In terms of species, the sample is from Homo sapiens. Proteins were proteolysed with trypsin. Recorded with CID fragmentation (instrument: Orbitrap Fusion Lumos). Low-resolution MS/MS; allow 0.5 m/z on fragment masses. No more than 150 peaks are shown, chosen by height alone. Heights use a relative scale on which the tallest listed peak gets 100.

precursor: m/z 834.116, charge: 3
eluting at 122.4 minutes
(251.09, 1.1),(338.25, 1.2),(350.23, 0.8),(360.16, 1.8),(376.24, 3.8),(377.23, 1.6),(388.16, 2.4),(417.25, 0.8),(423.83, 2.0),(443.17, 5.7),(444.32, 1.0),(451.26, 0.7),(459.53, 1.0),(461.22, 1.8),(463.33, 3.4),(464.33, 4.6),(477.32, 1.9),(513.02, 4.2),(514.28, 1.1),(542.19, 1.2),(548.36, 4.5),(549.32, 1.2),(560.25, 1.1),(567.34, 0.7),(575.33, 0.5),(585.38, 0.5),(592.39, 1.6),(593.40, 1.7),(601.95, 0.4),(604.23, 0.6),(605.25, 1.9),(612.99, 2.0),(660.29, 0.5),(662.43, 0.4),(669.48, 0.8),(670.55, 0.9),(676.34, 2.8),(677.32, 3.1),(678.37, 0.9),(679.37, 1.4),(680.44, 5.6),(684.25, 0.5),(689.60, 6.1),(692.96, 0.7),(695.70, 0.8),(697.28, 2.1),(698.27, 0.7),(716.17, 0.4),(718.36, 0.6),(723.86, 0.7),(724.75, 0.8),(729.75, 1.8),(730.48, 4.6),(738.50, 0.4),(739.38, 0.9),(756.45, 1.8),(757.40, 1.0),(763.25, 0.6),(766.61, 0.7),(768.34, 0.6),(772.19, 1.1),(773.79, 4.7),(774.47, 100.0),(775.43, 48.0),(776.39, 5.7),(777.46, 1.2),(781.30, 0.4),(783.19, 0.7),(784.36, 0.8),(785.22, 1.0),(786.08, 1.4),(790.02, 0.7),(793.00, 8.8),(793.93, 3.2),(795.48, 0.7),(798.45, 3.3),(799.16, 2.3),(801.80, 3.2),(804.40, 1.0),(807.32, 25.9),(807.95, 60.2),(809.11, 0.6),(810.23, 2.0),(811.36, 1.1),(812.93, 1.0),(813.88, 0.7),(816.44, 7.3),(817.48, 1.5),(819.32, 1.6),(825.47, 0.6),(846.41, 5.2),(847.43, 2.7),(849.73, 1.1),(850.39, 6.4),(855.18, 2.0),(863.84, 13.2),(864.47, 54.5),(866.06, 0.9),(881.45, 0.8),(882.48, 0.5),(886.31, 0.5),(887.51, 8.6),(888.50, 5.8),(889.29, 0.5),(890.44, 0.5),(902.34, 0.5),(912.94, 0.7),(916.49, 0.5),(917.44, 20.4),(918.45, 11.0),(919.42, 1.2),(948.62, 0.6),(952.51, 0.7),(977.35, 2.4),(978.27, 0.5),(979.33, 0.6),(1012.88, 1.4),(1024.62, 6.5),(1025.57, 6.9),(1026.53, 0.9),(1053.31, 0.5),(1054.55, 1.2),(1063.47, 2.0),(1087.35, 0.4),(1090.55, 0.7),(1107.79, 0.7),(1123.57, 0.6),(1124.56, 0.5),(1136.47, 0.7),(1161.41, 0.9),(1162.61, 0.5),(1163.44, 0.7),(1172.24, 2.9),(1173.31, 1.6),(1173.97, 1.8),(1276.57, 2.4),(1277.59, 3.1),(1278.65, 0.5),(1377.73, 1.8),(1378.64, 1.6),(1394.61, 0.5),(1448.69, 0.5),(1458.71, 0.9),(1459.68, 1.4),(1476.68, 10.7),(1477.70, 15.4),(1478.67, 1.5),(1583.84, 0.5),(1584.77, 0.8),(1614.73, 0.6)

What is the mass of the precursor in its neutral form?
Neutral mass = 3 × (m/z − 1.00728) = 2499.326 Da.

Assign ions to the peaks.
y(1) +K[TMT6plex] 376.24; y(3) +AT 548.36; y(4) +E 677.32; y(5) +P 774.47; y(6) +I 887.51; y(7) +H 1024.62; y(7)²⁺ 513.02; y(9)²⁺ +TV 612.99; b(5) 676.34; b(7) +VA 846.41; b(8) +A 917.44; b(11) +PFD 1276.57; b(12)²⁺ +T 689.60; b(13) +V 1476.68; b(14)²⁺ +H 807.32; b(14)-H2O²⁺ 798.45; b(15)²⁺ or y(14)²⁺ 863.84; y(3) 13C 549.32; y(4) 13C 678.37; b(7) 13C 847.43; y(6) 13C 888.50; b(8) 13C 918.45

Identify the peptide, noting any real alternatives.
1. [TMT6plex]-GGTC[Carbamidomethyl]AVAAPFDTVHIPEATK[TMT6plex] [99%]